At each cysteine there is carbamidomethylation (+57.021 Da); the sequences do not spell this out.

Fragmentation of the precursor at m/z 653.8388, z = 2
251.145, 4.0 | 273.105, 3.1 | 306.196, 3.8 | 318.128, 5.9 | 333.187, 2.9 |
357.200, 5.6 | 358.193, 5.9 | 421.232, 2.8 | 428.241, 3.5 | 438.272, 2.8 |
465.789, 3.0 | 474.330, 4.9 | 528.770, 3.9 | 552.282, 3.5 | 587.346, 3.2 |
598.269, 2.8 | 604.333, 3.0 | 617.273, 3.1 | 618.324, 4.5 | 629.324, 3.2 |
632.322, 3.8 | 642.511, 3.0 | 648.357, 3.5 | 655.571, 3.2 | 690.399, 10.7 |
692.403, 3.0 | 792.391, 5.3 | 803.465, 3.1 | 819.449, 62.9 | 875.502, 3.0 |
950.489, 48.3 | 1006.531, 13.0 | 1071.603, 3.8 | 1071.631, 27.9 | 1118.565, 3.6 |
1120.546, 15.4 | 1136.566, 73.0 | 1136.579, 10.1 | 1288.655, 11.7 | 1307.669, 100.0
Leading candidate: AVWMEDTK(+86.04)LK - 80% or AVWMEDTKLK(+86.04) - 10%
Too few site-determining ions to place the modification firmly.
Ions assigned, taking the likeliest candidate: y_3 474.330 | y_5 690.399 | y_6 819.449 | y_7 950.489 | y_8 1136.566 | y_9++ 618.324 | b_5 617.273 | y_8-H2O 1118.565 | WM internal 318.128

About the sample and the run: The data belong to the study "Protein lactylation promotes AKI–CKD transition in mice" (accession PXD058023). The origin of the sample is Mus musculus. Experimental condition: material: kidney. The sample was digested using trypsin. Recorded on timsTOF Pro. The software merged each recognised isotope cluster into one peak at charge 1.